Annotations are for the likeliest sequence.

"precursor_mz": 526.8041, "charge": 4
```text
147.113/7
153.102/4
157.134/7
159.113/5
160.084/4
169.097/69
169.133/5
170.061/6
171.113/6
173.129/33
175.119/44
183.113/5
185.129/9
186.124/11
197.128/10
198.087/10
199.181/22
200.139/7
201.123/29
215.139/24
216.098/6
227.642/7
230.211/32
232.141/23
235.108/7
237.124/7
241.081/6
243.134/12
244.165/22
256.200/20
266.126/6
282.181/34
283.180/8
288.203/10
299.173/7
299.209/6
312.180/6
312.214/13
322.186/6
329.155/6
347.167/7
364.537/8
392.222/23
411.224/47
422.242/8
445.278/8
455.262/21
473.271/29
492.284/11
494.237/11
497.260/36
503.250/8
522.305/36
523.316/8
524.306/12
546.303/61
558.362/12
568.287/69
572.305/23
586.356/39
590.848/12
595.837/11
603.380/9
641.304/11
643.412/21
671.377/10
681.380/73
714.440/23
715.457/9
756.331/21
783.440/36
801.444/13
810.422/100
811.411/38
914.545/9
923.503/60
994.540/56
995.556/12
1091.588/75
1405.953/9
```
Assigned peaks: 175.119 y1; 312.180 y2; 497.260 y4; 568.287 y5; 681.380 y6; 810.422 y7; 923.503 y8; 994.540 y9; 1091.588 y10; 546.303 y10²⁺; 364.537 y10³⁺; 595.837 y11²⁺; 186.124 b1; 299.209 b2; 473.271 b4; 586.356 b5; 801.444 b7; 914.545 b8; 282.181 b2-NH3; 455.262 b4-H2O; 783.440 b7-H2O; 392.222 b7-H2O²⁺; 445.278 a4; 558.362 a5; 522.305 precursor-H2O⁴⁺; 157.134 int. AL-CO; 169.097 int. PA; 169.133 int. VP-CO; 173.129 int. IS-CO; 183.113 int. IS-H2O; 185.129 int. AL; 197.128 int. VP; 198.087 int. QS-H2O; 201.123 int. IS; 215.139 int. LE-CO; 216.098 int. QS; 243.134 int. LE; 299.173 int. IAN; 411.224 int. PALE; 524.306 int. PALEI
ID: (cam)-KISSIQSIVPALEIANAHR
Confidence: 80%
Other contenders: K(cam)ISSIQSIVPALEIANAHR (10%)
Positional isomers that this scan does not fully resolve.
Protein: 60 kDa heat shock protein, mitochondrial (HSPD1, P10809)

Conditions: The sample analysed here came from Homo sapiens. Sample conditions: strain: HEK293T; material: cells; treatment: paclitaxel (mitotic arrest); time: mitosis; medium: DMEM with 10% fetal bovine serum; extract: anti-FLAG immunoprecipitation, in-gel digest. Enzyme: trypsin. Data were collected with HCD fragmentation on Q Exactive HF.